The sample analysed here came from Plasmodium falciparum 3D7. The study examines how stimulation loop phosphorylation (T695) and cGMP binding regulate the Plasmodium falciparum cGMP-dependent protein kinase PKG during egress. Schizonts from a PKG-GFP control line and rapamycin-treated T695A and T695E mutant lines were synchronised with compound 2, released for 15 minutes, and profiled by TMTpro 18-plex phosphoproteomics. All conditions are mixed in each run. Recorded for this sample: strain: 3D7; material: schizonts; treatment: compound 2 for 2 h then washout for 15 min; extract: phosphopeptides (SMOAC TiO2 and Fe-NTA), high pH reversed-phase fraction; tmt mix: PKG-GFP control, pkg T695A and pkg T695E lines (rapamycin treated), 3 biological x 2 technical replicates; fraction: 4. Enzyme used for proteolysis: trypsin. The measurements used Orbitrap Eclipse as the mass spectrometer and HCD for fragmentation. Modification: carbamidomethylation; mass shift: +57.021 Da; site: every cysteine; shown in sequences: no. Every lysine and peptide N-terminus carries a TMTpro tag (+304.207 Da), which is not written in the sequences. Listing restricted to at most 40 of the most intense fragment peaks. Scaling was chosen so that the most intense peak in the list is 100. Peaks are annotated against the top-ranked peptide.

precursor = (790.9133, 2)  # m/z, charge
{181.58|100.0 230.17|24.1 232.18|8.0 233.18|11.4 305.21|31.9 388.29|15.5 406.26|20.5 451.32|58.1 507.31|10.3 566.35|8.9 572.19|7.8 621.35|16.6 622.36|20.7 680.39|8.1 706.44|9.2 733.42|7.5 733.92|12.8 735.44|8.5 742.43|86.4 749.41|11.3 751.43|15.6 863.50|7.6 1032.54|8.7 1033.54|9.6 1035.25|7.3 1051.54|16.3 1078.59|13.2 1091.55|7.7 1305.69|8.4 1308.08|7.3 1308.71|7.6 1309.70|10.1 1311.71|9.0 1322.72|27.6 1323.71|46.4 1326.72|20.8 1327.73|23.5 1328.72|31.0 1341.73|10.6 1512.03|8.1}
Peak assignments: 451.32 y_1; 566.35 y_2; 680.39 y_3; 406.26 b_1; 507.31 b_2; 621.35 b_3; 749.41 y_4-H3PO4; 1032.54 b_7-H3PO4; 305.21 tag ion; 1033.54 b_7-H3PO4 iso1
Interpretation: TTNIS(ph)NDK [near certain, 99%]
Modifications: phosphorylation on S5
Elemental formula: C51[13C]14H112N13[15N]4O25P
Monoisotopic mass: 1579.8104 Da
Mass error: +1.0 ppm
Precursor neutral mass: 1579.812 Da